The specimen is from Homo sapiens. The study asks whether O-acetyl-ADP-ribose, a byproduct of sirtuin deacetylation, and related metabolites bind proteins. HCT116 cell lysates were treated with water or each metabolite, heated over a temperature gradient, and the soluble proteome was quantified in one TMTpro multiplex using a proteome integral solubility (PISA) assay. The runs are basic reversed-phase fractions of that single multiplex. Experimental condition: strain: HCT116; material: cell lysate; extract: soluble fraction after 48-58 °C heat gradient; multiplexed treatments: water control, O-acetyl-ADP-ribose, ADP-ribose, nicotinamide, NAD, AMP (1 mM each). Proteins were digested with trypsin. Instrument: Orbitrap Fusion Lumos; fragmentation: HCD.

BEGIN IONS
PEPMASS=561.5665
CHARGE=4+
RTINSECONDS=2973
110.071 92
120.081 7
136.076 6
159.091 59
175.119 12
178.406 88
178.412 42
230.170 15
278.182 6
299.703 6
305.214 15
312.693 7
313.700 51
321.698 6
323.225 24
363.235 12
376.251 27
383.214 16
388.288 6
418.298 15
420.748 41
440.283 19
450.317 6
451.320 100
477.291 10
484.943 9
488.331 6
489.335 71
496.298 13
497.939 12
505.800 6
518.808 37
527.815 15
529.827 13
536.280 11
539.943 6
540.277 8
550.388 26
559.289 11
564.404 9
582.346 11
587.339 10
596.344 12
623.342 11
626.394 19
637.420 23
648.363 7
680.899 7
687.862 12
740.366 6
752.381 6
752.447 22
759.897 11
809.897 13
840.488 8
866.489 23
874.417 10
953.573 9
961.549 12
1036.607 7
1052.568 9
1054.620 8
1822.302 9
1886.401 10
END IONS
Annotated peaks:
ion	m/z
y1	451.32
y2	550.39
y3	637.42
y4	752.45
y5	866.49
y6	1052.57
y10^2	759.90
y13^3	623.34
b1	376.25
b2	489.34
b3	626.39
b3^2	313.70
b4^2	363.24
b5	840.49
b5^2	420.75
b6	953.57
b6^2	477.29
b7	1054.62
b7^2	527.82
b8^2	596.34
b10^3	497.94
b11^3	536.28
b7-H2O	1036.61
b7-H2O^2	518.81
b8-H2O^2	587.34
immonium H	110.07
immonium W	159.09
cleaved tag	305.21
Proposed peptide: [+304.2071]-ALHVDITHWNDSVK[+304.2071], probability 0.99
Molecular formula: C89[13C]14H161N23[15N]4O28
Monoisotopic mass: 2242.2355 Da
Backbone bonds with an ion: 13 of 13
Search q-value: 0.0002
Protein's organism: Homo sapiens
Neutral mass: 2242.237 Da
Peptide ends: one end was not made by the enzyme
Order taken from the database: none